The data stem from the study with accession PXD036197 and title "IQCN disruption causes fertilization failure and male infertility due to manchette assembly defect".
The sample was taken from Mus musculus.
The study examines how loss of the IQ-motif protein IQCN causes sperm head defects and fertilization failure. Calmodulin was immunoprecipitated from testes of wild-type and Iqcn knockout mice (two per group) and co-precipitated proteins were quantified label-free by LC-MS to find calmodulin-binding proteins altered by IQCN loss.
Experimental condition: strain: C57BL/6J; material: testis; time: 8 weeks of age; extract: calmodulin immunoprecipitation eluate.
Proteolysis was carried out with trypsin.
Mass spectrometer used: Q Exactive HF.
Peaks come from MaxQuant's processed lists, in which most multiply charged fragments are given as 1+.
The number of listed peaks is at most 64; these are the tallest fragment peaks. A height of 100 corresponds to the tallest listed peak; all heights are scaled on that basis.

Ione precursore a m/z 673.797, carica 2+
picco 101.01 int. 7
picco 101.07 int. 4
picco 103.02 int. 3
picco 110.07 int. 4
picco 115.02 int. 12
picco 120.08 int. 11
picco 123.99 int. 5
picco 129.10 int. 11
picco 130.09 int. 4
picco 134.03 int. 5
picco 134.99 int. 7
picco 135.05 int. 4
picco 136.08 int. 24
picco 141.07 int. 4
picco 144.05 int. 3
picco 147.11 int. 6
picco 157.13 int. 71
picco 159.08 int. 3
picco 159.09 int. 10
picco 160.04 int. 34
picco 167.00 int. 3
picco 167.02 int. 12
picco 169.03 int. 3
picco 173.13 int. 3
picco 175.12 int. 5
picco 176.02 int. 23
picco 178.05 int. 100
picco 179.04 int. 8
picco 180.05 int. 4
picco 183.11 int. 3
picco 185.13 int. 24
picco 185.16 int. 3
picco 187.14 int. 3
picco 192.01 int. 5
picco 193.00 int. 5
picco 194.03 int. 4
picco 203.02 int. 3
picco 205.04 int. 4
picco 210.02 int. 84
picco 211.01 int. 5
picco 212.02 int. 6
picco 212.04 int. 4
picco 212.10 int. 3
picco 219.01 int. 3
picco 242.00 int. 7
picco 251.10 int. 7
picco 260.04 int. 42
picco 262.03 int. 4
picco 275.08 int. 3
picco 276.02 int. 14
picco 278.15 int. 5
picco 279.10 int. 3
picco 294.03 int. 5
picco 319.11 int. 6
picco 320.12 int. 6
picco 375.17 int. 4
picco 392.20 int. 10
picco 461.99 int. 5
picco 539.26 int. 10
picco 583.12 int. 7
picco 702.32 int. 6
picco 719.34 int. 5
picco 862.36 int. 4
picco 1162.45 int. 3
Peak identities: 120.08 = imm. F, 129.10 = y1-H2O, 130.09 = y1-NH3, 136.08 = imm. Y, 147.11 = y1, 157.13 = a2, 185.13 = b2, 278.15 = y2, 375.17 = y3-NH3, 392.20 = y3, 539.26 = y4, 702.32 = y5, 862.36 = y6, 1162.45 = y9
Interpretation: AIADNC(+57.02)YFNMK
Estimated confidence: fairly confident, 95%
Monoisotopic mass: 1345.5795 Da; Matched intensity: 27%; Bonds covered: 7 of 10; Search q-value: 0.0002; Protein: Unconventional myosin-VIIa (Myo7a, P97479); Residues: 136-146; Taxon: Mus musculus; Precursor neutral mass: 1345.579 Da; Specificity: one end was not made by the enzyme